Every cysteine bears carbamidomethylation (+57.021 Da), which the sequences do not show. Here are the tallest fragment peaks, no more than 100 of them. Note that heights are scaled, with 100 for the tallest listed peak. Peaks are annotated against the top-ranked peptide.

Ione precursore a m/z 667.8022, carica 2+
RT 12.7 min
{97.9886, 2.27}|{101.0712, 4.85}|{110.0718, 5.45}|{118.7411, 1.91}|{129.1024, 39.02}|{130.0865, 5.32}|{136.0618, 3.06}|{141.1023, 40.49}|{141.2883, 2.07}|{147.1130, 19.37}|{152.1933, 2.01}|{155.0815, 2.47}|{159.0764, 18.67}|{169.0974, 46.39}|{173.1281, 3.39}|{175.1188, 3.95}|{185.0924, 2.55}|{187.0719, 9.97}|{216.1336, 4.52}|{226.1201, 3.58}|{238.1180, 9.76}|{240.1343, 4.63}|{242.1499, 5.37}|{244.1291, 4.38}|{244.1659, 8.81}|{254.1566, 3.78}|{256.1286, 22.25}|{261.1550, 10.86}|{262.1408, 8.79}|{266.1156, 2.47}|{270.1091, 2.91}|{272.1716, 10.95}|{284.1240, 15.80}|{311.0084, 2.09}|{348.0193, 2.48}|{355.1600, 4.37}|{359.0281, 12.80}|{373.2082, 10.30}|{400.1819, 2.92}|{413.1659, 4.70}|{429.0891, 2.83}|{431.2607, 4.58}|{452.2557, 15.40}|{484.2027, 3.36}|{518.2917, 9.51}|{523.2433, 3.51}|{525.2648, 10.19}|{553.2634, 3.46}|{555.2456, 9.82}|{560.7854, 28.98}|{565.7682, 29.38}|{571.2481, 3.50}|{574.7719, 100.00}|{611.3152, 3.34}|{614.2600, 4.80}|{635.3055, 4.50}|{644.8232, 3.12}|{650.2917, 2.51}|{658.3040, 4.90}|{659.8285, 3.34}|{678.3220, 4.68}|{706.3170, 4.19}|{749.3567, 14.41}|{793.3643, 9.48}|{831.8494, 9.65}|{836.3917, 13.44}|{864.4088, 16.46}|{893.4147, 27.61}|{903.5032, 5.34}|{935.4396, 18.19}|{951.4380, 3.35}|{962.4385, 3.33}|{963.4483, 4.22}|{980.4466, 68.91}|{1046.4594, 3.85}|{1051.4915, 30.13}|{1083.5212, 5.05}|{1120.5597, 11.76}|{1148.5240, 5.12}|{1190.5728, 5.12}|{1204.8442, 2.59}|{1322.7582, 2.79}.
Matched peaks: 147.11 (y1+) | 261.16 (y2+) | 431.26 (y4+) | 518.29 (y5+) | 678.32 (y6+) | 749.36 (y7+) | 836.39 (y8+) | 893.41 (y9+) | 980.45 (y10+) | 1051.49 (y11+) | 1148.52 (y12+) | 574.77 (y12++) | 187.07 (b2+) | 284.12 (b3+) | 355.16 (b4+) | 129.10 (y1-H2O+) | 130.09 (y1-NH3+) | 244.13 (y2-NH3+) | 962.44 (y10-H2O+) | 565.77 (y12-H2O++) | 266.12 (b3-H2O+) | 159.08 (a2+) | 256.13 (a3+) | 141.10 (internal-AP-CO) | 169.10 (internal-AP) | 240.13 (internal-APA) | 400.18 (internal-PASGS)
Candidates:
1. DAPASGSACSGLNK: 99%
PTMs: only the fixed ones | Share of listed intensity explained: 63% | Protein's organism: Homo sapiens | Residues the ladder does not order: D1-A2, G11-L12

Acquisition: Source species: Homo sapiens. Experimental condition: run type: fraction series; strain: Hep3B; material: cells; health: hepatocellular carcinoma; method: Q Exactive, data-dependent LC-MS/MS; fraction: fraction 17. MS2 fragmentation method: HCD.